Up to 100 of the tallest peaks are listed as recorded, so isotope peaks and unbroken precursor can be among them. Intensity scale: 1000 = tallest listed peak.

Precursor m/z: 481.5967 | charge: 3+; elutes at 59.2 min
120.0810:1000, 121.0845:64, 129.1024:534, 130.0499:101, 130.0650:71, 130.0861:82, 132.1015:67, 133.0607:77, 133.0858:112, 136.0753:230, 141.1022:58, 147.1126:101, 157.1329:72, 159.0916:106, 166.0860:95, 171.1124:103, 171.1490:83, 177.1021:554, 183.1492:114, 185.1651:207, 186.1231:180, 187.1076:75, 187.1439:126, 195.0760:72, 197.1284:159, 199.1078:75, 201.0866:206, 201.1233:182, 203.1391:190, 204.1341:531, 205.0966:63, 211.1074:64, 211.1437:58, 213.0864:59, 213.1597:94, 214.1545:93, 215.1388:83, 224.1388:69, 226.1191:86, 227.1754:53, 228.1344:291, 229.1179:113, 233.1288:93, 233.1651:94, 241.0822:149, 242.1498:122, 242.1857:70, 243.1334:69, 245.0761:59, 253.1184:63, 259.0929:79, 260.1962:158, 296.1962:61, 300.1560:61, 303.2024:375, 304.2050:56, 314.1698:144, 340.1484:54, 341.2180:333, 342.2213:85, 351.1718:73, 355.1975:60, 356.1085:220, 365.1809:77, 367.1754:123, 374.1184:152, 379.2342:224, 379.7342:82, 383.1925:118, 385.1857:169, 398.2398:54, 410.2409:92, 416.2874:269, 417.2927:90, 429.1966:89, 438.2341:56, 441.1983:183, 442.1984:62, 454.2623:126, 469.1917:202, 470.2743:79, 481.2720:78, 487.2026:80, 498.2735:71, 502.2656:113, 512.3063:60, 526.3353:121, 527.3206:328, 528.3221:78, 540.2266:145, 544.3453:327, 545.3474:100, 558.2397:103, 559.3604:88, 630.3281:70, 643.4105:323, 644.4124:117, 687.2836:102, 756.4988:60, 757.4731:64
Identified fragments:
* 147.1126 = y1 +K
* 204.1341 = y2 +G
* 303.2024 = y3 +V
* 416.2874 = y4 +L
* 544.3453 = y5 +Q
* 643.4105 = y6 +V
* 756.4988 = y7 +I
* 259.0929 = b2 +EE
* 374.1184 = b3 +D
* 487.2026 = b4 +L
* 558.2397 = b5 +A
* 687.2836 = b6 +E
* 129.1024 = y1-18
* 130.0861 = y1-17
* 186.1231 = y2-18
* 187.1076 = y2-17
* 527.3206 = y5-17
* 470.2743 = y9-17^2+
* 241.0822 = b2-18
* 356.1085 = b3-18
* 469.1917 = b4-18
* 540.2266 = b5-18
* 300.1560 = int(DLA)
* 314.1698 = int(LAE)
* 341.2180 = int(IVQ)
* 398.2398 = int(QLVG)
* 429.1966 = int(EDLA)
* 304.2050 = y3 isotope
* 342.2213 = int(IVQ) isotope
* 417.2927 = y4 isotope
* 528.3221 = y5-17 isotope
* 545.3474 = y5 isotope
* 644.4124 = y6 isotope
Candidate: EEDLAEIVQLVGK, probability 99%
Mass error: +1.3 ppm
Share of listed intensity explained: 41%
Backbone bonds with an ion: 11 of 12
Protein match: V-type proton ATPase catalytic subunit A (Atp6v1a, P50516)
Location: 486-498

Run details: Sample source (organism): Mus musculus. The sample: material: kidney mitochondrial membranes; genotype: Ndufs4 knockout (-/-); health: Leigh syndrome model; time: age 4-5 weeks. The peptides come from proteins digested with trypsin. Setup: Q Exactive HF, HCD.